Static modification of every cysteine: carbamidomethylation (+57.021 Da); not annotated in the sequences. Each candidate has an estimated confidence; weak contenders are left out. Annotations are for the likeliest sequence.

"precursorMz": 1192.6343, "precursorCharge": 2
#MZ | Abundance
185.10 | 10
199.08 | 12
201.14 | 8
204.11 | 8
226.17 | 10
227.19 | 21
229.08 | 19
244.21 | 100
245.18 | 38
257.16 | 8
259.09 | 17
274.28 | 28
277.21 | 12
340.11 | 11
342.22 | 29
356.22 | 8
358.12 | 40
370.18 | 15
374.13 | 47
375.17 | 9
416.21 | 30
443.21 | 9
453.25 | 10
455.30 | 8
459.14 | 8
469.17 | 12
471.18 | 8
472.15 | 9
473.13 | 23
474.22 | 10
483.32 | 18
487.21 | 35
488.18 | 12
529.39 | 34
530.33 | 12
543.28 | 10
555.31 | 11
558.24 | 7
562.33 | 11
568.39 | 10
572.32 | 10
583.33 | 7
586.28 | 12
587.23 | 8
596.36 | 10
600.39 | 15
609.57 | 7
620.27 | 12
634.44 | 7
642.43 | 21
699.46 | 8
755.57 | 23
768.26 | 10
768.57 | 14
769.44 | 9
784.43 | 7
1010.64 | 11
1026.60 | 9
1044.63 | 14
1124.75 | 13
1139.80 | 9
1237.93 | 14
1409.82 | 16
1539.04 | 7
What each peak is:
m/z 244.21: y2 +PK
m/z 416.21: y4 +GD
m/z 529.39: y5 +I
m/z 642.43: y6 +I
m/z 755.57: y7 +L
m/z 1124.75: y10 +QQL
m/z 1237.93: y11 +I
m/z 1409.82: y13 +GD
m/z 1539.04: y14 +E
m/z 227.19: b2 +IL
m/z 342.22: b3 +D
m/z 471.18: b4 +E
m/z 600.39: b5 +E
m/z 699.46: b6 +V
m/z 226.17: y2-H2O
m/z 453.25: b4-H2O
m/z 583.33: b5-NH3
m/z 199.08: a2
m/z 443.21: a4
m/z 572.32: a5
m/z 530.33: y5 isotope
Putative peptide: ILDEEVFEGDIQQLLIIGDPK
Posterior probability: 99%
Alternatives: none in contention
Calculated monoisotopic mass: 2383.2523 Da | Precursor mass error: +0.8 ppm | Matched intensity: 41% | Cleavages seen: 14 of 20 | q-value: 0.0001 | Measured neutral mass: 2383.254 Da | Order not fixed by the main ion series: G9-D10, Q12-L14, G18-D19, P20-K21

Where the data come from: The proteins were cleaved with trypsin. Dissociation method: HCD. Fragment m/z values are accurate only to about 0.5.